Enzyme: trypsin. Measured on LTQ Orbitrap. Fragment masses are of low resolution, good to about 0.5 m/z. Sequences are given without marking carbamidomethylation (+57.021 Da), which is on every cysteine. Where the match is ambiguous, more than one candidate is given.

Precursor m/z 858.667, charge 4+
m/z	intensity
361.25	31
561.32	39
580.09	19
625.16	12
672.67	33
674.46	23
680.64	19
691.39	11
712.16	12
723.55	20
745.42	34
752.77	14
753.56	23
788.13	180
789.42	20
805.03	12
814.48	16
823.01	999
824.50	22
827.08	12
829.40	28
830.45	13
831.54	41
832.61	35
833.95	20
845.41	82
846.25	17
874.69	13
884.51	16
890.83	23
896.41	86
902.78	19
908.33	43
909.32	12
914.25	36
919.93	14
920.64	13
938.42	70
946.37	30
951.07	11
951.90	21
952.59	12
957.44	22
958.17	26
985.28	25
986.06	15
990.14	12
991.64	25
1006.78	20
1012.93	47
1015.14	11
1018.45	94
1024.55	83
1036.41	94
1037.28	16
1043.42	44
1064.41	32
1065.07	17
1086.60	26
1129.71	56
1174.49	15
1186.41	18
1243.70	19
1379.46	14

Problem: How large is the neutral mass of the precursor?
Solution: Result 3430.639 Da; calc: (m/z − 1.00728) × 4.

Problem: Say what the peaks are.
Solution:
* 361.25 = y3
* 561.32 = y5
* 674.46 = y6
* 745.42 = y7
* 946.37 = y9
* 823.01 = b8
* 938.42 = b18^2
* 1036.41 = b20^2
* 1129.71 = b21^2
* 896.41 = b25^3
* 1024.55 = b29^3

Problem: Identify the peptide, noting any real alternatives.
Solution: HRPSSGSNSTFWTTNSGAPVWNNNSALTVGER (firm)

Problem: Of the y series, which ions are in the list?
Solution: y3, y5, y6, y7 and y9.

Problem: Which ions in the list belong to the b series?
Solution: b8, b18, b20, b21, b25 and b29.

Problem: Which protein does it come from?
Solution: Catalase isozyme B (CATB, Q0D9C4), residues 6 to 37.